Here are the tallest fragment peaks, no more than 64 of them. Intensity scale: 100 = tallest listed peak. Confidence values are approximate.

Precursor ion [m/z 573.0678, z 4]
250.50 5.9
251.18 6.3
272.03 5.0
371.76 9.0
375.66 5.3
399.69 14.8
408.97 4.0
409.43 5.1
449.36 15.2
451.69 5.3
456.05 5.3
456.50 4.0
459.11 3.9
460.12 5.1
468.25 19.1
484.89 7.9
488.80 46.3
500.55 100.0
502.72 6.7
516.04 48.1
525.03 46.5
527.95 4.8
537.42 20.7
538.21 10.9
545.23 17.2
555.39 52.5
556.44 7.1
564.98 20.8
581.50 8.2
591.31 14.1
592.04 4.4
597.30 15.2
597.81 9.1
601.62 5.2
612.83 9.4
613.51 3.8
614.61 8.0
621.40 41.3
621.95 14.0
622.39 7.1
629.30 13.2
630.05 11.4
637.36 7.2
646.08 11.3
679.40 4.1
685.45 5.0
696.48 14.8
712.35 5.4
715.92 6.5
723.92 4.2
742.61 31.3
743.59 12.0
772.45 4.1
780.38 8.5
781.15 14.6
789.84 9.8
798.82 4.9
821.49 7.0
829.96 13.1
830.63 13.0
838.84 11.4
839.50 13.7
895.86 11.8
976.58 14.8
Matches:
1) [+304.2071]-IFPGDTILETGEVIPPMR (probable)
Modifications: a TMTpro tag on the N-terminus
Intensity explained: 36%
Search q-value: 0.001
Organism: Mus musculus
Neutral mass: 2288.242 Da
Order not fixed by the main ion series: I1-I7, G11-E12, P15-R18
Assignments:
250.50 5.9 "?"
251.18 6.3 "?"
272.03 5.0 "?"
371.76 9.0 "?"
375.66 5.3 "?"
399.69 14.8 "?"
408.97 4.0 "?"
409.43 5.1 "?"
449.36 15.2 "?"
451.69 5.3 "?"
456.05 5.3 "?"
456.50 4.0 "?"
459.11 3.9 "?"
460.12 5.1 "?"
468.25 19.1 "?"
484.89 7.9 "?"
488.80 46.3 "?"
500.55 100.0 "y9++"
502.72 6.7 "?"
516.04 48.1 "?"
525.03 46.5 "b7++"
527.95 4.8 "?"
537.42 20.7 "a2"
538.21 10.9 "?"
545.23 17.2 "?"
555.39 52.5 "?"
556.44 7.1 "?"
564.98 20.8 "y10++"
581.50 8.2 "b8++"
591.31 14.1 "?"
592.04 4.4 "?"
597.30 15.2 "?"
597.81 9.1 "?"
601.62 5.2 "?"
612.83 9.4 "?"
613.51 3.8 "?"
614.61 8.0 "?"
621.40 41.3 "y11++"
621.95 14.0 "?"
622.39 7.1 "?"
629.30 13.2 "?"
630.05 11.4 "?"
637.36 7.2 "?"
646.08 11.3 "b9++"
679.40 4.1 "?"
685.45 5.0 "?"
696.48 14.8 "b10++"
712.35 5.4 "y6"
715.92 6.5 "?"
723.92 4.2 "?"
742.61 31.3 "?"
743.59 12.0 "?"
772.45 4.1 "?"
780.38 8.5 "b12-H2O++"
781.15 14.6 "?"
789.84 9.8 "b12++"
798.82 4.9 "?"
821.49 7.0 "?"
829.96 13.1 "b13-H2O++"
830.63 13.0 "?"
838.84 11.4 "b13++"
839.50 13.7 "?"
895.86 11.8 "b14++"
976.58 14.8 "?"

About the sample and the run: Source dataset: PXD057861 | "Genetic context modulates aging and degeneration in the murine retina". Sample: Mus musculus. Conditions of this sample: material: retina; mixed conditions: nine mouse strains at 4, 12 and 18 months, both sexes, plus pooled carrier channel. Digestion of the proteins employed trypsin. These are CID spectra acquired on Orbitrap Eclipse. Fragments were measured at unit resolution, so match them within 0.5 m/z.